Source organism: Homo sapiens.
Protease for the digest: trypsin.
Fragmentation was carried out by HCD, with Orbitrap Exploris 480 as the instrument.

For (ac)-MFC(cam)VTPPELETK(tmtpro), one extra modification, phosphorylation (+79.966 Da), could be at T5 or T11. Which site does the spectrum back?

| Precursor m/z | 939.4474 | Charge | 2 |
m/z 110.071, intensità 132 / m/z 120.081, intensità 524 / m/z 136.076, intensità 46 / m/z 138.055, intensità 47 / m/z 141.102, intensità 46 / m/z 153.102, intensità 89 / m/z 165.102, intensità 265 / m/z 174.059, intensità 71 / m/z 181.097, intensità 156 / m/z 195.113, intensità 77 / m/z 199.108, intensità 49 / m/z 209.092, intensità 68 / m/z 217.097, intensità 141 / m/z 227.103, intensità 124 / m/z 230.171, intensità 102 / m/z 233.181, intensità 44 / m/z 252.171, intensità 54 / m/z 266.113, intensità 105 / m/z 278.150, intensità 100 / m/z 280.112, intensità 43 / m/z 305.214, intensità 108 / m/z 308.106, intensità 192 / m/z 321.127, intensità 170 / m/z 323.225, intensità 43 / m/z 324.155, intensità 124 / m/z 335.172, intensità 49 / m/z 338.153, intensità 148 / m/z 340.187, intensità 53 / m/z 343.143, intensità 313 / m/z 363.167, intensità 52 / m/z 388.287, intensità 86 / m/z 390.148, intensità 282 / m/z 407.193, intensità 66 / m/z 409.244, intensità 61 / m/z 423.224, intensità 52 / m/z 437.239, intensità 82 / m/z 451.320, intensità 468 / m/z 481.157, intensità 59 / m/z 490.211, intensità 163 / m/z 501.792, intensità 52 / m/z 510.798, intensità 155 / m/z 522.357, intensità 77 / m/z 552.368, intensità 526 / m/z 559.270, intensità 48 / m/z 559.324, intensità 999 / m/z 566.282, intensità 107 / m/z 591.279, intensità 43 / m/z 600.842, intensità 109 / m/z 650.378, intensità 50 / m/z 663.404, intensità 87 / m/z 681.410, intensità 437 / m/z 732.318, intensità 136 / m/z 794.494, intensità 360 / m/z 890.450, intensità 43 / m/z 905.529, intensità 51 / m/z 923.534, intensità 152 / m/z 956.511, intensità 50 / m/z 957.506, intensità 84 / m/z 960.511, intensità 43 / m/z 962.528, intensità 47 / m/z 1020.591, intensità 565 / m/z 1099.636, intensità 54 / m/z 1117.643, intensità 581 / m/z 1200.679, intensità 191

For y7^2 at 559.324, y6 at 1020.591 and y7 at 1117.643, T5 gives a match and placement on T11 gives none. It is on T5, making the peptide (ac)-MFC(cam)VT(ph)PPELETK(tmtpro).

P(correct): 0.90
Ions assigned: {"120.081": "F immonium", "174.059": "b1", "195.113": "internal PP", "199.108": "internal PE-CO", "209.092": "internal PE-H2O", "227.103": "internal PE", "280.112": "internal FC(cam)-CO", "305.214": "cleaved tag", "308.106": "internal FC(cam)", "321.127": "b2", "324.155": "internal PPE", "340.187": "internal PEL", "437.239": "internal PPEL", "451.320": "y1", "481.157": "b3", "501.792": "y6-H2O^2", "510.798": "y6^2", "552.368": "y2", "559.324": "y7^2", "566.282": "internal PPELE", "600.842": "y8-H3PO4^2", "650.378": "y9-H3PO4^2", "663.404": "y3-H2O", "681.410": "y3", "794.494": "y4", "890.450": "p-H3PO4^2", "905.529": "y5-H2O", "923.534": "y5", "1020.591": "y6", "1099.636": "y7-H2O", "1117.643": "y7", "1200.679": "y8-H3PO4"}